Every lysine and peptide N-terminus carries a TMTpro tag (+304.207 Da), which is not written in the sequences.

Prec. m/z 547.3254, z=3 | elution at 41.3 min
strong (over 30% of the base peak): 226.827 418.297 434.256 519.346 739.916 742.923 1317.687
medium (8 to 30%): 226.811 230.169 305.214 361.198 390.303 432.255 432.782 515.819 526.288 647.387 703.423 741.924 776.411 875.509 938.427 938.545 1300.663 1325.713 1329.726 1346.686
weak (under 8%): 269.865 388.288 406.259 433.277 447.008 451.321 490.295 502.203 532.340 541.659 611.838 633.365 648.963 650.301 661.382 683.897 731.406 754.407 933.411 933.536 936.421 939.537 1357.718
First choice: LNEDGKTVR (high, 98%)
PTMs: only the fixed ones
Molecular formula: C58[13C]14H124N16[15N]4O22
Error: -0.4 ppm
Intensity explained: 16%
Backbone bonds with an ion: 6 of 8
Residues the ladder does not order: G5-K6, V8-R9
Annotation:
ion	m/z
intact tag	305.214
a(1)	390.303
b(1)	418.297
y(5) 2+	432.782
y(6) 2+	490.295
b(2)	532.340
y(8) 2+	611.838
b(6) 2+	633.365
b(3)	661.382
b(7) 2+	683.897
b(4)	776.411

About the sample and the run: The material is from Bdellovibrio bacteriovorus HD100. The sample: strain: HD100 and K-12 MG1655; material: cell pellet; genotype: wild type; medium: Ca/HEPES buffer. For digestion, trypsin was used. Data acquired on Orbitrap Fusion Lumos.